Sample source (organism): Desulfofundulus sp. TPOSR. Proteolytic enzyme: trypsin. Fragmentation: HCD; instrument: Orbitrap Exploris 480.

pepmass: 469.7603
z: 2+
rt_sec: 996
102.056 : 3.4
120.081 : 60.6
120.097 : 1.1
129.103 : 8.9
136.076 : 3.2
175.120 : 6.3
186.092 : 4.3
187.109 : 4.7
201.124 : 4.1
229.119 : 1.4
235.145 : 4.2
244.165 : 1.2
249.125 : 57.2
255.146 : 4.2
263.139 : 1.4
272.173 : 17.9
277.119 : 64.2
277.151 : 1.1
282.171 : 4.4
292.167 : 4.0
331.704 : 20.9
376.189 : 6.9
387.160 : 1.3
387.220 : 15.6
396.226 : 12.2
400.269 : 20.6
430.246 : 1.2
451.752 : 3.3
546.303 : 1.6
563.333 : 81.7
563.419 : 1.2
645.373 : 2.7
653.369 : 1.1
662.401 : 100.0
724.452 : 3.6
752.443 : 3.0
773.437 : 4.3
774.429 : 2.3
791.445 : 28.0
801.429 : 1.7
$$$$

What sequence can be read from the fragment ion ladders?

The precursor has m/z 469.7603 and charge 2+, which gives a neutral mass of 937.506 Da.

The y series goes from the C-terminus, and its starting value is water plus a proton (19.018):
y1 175.120: +156.102 = R
y2 272.173: +97.053 = P
y3 400.269: +128.096 = K
y4 563.333: +163.064 = Y
y5 662.401: +99.068 = V
y6 791.445: +129.044 = E
Subtracting the last y ion from MH+: 147.07 = F

b series (read from the N-terminus; start 1.007, a proton):
b2 277.119: +276.112 = a gap that could be E + F
b3 376.189: +99.070 = V

Peptide matched to the spectrum: FEVYKPR, computed mass 937.502 Da.

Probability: 99%
Fragment matches: 662.401: y5, 563.333: y4, 277.119: b2, 120.081: imm(F), 249.125: a2, 791.445: y6, 331.704: y5 2+, 400.269: y3, 272.173: y2, 387.220: y6-H2O 2+, 396.226: y6 2+, 376.189: b3, 175.120: y1, 282.171: y4 2+, 773.437: y6-H2O, 255.146: y2-NH3, 235.145: int VY-CO, 201.124: int EV-CO, 292.167: int YK, 102.056: imm(E), 136.076: imm(Y), 645.373: y5-NH3, 546.303: y4-NH3, 263.139: int VY, 229.119: int EV